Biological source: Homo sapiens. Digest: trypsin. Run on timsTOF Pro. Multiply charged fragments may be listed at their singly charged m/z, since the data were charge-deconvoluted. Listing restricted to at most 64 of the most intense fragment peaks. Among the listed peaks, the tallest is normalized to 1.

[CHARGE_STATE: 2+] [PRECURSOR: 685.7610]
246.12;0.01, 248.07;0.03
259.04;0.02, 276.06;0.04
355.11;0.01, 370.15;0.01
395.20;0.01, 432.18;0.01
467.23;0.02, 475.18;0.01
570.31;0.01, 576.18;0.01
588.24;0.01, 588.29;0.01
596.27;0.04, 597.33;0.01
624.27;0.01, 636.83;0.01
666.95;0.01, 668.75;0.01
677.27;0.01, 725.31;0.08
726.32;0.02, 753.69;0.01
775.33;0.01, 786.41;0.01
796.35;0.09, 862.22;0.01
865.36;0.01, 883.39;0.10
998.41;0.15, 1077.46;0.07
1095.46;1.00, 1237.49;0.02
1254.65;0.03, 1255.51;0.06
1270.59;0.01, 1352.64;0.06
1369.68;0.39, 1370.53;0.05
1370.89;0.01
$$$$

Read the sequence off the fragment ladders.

Neutral mass 1369.507 Da (precursor m/z 685.7610, 2+).

Here is the y series, read from the C-terminus and starting from water plus a proton (19.018):
y 467.23: +448.21 = an unread stretch
y 596.27: +129.04 = E
y 725.31: +129.04 = E
y 796.35: +71.04 = A
y 883.39: +87.04 = S
y 998.41: +115.02 = D
y 1095.46: +97.05 = P
y 1255.51: +160.05 = C(+57.02)
Beyond the last y ion, up to the whole peptide (MH+): 115.00 = D

So far the sequence reads DC[Carbamidomethyl]PDSAEE{448.21}, with masses in place of the unread parts.

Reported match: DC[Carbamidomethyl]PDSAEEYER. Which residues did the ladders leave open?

448.21: YER, 448.207 by calculation
Peptide mass: 1369.509 Da (calculated).

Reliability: very high, 99%
Fragment assignments:
467.23 y3 +YER
596.27 y4 +E
725.31 y5 +E
796.35 y6 +A
883.39 y7 +S
998.41 y8 +D
1095.46 y9 +P
1255.51 y10 +C[Carbamidomethyl]
276.06 b2 +DC[Carbamidomethyl]
865.36 y7-H2O
1077.46 y9-H2O
1237.49 y10-H2O
355.11 b3-H2O
248.07 a2
1370.53 parent